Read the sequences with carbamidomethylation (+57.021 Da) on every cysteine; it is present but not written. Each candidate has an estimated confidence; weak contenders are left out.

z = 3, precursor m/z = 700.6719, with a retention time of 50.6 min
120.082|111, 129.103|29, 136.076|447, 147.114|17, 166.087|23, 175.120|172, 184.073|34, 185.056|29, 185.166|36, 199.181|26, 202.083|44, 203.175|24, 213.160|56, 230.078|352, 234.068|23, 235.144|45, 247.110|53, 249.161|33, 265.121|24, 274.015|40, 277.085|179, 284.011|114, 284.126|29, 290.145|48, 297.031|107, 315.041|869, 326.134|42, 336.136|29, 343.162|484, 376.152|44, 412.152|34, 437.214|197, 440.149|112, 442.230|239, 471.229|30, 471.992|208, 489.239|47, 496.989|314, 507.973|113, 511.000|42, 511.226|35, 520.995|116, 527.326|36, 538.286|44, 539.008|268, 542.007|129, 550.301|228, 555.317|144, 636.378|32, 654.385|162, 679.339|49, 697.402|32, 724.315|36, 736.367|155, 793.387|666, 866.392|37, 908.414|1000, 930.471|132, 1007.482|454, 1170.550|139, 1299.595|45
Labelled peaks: 175.120 y1 +R, 290.145 y2 +D, 437.214 y3 +F, 550.301 y4 +L, 679.339 y5 +E, 736.367 y6 +G, 793.387 y7 +G, 908.414 y8 +D, 1007.482 y9 +V, 1170.550 y10 +Y, 1299.595 y11 +E, 230.078 b2 +ND, 343.162 b3 +I, 442.230 b4 +V, 555.317 b5 +L, 654.385 b6 +V, 930.471 b8 +M[Oxidation]E, 326.134 b3-NH3, 538.286 b5-NH3, 636.378 b6-H2O, 202.083 a2, 185.166 int. IV-CO, 213.160 int. IV, 277.085 int. M[Oxidation]E, 440.149 int. M[Oxidation]EY, 489.239 int. LVM[Oxidation]E, 120.082 imm F, 136.076 imm Y
Candidates:
1) NDIVLVM[Oxidation]EYVDGGELFDR (high)
Elemental formula: C92H142N22O32S
Calculated monoisotopic mass: 2098.9881 Da
Matched intensity: 66%
Bonds covered: 16 of 17
From protein: Myosin light chain kinase family member 4 (MYLK4, Q86YV6)
Residues: 174-191
Order not fixed by the main ion series: N1-D2

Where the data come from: Sample origin: Homo sapiens. enzyme=trypsin. The method of fragmentation was HCD.